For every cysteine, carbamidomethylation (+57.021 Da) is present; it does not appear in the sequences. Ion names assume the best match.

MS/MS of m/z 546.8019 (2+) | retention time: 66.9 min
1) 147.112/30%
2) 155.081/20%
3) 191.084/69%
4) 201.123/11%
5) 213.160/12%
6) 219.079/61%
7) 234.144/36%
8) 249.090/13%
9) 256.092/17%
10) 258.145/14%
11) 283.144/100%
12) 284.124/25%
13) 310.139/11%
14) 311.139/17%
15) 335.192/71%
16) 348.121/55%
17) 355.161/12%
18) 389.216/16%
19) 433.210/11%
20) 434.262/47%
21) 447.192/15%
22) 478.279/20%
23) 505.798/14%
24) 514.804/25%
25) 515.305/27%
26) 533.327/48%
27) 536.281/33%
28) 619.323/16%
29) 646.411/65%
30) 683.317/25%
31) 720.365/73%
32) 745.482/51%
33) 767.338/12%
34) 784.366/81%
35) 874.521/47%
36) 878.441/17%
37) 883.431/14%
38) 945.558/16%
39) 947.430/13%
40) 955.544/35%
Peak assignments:
| m/z | ion |
|---|---|
| 147.11 | y1 |
| 155.08 | b2-CH4SO |
| 191.08 | a2 |
| 201.12 | VT internal |
| 213.16 | VL internal |
| 219.08 | b2 |
| 234.14 | y2 |
| 284.12 | b3-CH4SO |
| 335.19 | y3 |
| 348.12 | b3 |
| 434.26 | y4 |
| 447.19 | b4 |
| 514.80 | precursor-CH4SO²⁺ |
| 515.31 | precursor-CH4SO²⁺ 13C |
| 533.33 | y5 |
| 646.41 | y6 |
| 745.48 | y7 |
| 874.52 | y8 |
| 945.56 | y9 |
ID: M[Oxidation]AEVLVVTSK
Posterior probability: 99%
Modified residues: oxidation on M1; Chemical formula: C47H85N11O16S; Calculated mass: 1091.5896 Da; Matched intensity: 56%; Cleavages seen: 9 of 9; Residues the ladder does not order: none

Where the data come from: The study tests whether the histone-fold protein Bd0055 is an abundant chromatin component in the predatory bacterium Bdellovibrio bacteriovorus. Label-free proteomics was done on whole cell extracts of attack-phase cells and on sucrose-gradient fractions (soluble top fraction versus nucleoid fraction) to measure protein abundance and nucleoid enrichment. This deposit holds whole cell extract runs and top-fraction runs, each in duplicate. Conditions of this sample: organism: Bdellovibrio bacteriovorus; material: cells; extract: whole cell extract; method: Q Exactive, HCD, 120 min gradient. Enzyme: trypsin. Fragmentation by HCD.